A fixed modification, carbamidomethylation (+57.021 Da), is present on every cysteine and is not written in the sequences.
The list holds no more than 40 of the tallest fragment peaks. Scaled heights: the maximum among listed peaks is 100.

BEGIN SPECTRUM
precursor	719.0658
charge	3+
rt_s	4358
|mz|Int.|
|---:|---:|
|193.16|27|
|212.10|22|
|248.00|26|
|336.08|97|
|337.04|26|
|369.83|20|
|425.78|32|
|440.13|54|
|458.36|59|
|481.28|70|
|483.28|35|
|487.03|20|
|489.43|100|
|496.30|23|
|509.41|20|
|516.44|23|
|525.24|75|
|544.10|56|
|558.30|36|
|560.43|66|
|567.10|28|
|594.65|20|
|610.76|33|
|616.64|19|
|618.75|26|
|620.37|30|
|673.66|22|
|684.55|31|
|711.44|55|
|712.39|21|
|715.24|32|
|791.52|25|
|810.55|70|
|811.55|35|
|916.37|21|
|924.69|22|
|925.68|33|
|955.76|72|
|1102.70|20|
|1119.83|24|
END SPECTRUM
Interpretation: QKIEPNPAVAAILVTEGGGYK [99%]
Precursor error: +3.3 ppm | Cleavages seen: 7 of 20 | Protein: DNA-binding response regulator (BK022_18935, A0A1S1P1B5) | Location: 205-225 | Precursor neutral mass: 2154.176 Da | Stretches of unproven order: Q1-A8, T15-E16, G17-K21
Ions assigned:
| m/z | ion |
|---|---|
| 440.13 | b8++ |
| 481.28 | y5+ |
| 489.43 | b9++ |
| 525.24 | b10++ |
| 560.43 | b11++ |
| 673.66 | b13++ |
| 711.44 | y7+ |
| 712.39 | y7+ M+1 |
| 810.55 | y8+ |
| 811.55 | y8+ M+1 |
| 1102.70 | b11-NH3+ |
| 1119.83 | b11+ |

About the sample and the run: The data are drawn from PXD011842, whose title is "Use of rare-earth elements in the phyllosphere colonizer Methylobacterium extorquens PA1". Species: Methylorubrum extorquens PA1. The sample: strain: PA1; material: bacterial cells. The proteins had been digested by trypsin. Fragmentation by HCD; spectra measured on Orbitrap Fusion. The fragment scans are low resolution (about ±0.5 m/z).